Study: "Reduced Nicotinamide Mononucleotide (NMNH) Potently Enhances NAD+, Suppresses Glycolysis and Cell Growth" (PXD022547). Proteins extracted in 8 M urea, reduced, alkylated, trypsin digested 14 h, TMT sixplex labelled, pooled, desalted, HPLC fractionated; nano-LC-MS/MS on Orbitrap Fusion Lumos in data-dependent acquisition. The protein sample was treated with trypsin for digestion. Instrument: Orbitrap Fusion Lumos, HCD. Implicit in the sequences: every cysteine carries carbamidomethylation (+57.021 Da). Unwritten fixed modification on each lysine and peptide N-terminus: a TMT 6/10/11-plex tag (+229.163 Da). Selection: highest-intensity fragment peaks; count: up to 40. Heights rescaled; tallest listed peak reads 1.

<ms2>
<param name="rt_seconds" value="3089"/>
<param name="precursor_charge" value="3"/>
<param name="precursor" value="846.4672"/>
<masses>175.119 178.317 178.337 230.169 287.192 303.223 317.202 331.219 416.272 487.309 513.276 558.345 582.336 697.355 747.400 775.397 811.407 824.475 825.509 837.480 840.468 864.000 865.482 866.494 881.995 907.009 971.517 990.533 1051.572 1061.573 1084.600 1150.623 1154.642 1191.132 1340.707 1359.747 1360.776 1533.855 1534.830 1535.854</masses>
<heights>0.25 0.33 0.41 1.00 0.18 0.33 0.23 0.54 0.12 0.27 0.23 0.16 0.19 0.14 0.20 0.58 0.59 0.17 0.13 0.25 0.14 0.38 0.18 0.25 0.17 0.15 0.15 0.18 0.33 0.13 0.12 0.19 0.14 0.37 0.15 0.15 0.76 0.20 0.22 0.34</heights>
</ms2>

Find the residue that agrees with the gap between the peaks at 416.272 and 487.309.
It works out to 71.037, which fits alanine (A) (residue mass 71.037).

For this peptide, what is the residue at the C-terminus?
Arginine [R].

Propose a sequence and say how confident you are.
SVAAGCPVLLGKDNPSPGPSR
Conf.: 99%

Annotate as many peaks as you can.
230.169: cleaved tag | 811.407: y8 | 775.397: b6 | 864.000: b13^2+ | 487.309: b3 | 175.119: y1 | 317.202: b1 | 513.276: y5 | 747.400: a6 | 990.533: y17^2+ | 824.475: y14-18^2+ | 881.995: y15^2+ | 558.345: b4 | 971.517: b8 | 1340.707: y11 | 840.468: precursor-18^3+ | 697.355: y7 | 416.272: b2 | 1084.600: b9

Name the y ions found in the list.
y1, y5, y7, y8, y11, y15 and y17.